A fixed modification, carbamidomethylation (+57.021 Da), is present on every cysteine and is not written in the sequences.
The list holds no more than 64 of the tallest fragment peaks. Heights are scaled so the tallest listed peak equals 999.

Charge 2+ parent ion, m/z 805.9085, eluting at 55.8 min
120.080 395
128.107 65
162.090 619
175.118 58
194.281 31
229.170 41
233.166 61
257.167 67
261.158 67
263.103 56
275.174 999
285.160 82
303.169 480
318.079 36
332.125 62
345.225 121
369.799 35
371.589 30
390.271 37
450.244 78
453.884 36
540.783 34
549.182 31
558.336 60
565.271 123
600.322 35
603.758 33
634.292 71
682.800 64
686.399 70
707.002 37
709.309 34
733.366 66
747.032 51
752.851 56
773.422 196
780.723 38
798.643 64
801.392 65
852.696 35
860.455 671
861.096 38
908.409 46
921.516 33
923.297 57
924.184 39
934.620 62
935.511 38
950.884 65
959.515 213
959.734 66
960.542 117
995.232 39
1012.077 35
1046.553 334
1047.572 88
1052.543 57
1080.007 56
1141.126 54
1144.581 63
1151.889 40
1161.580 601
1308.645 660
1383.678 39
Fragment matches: 175.118: y1 | 345.225: y3 | 558.336: y5 | 686.399: y6 | 773.422: y7 | 860.455: y8 | 959.515: y9 | 1046.553: y10 | 1161.580: y11 | 1308.645: y12 | 303.169: b2 | 450.244: b3 | 565.271: b4 | 1144.581: y11-NH3 | 285.160: b2-H2O | 634.292: b5-H2O | 733.366: b6-H2O | 162.090: a1 | 275.174: a2 | 233.166: int LF-CO | 261.158: int LF | 263.103: int FD | 120.080: imm(F)
Leading candidate: [+42.0106]-FLFDSVSSQNVGLR, probability 0.99
Mass error: -4.7 ppm
Source protein: Importin-5 (IPO5, O00410)
Residues: 135-148
Neutral mass: 1609.802 Da

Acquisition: In terms of species, the sample is from Homo sapiens. Enzyme: trypsin. The spectra were recorded with HCD fragmentation.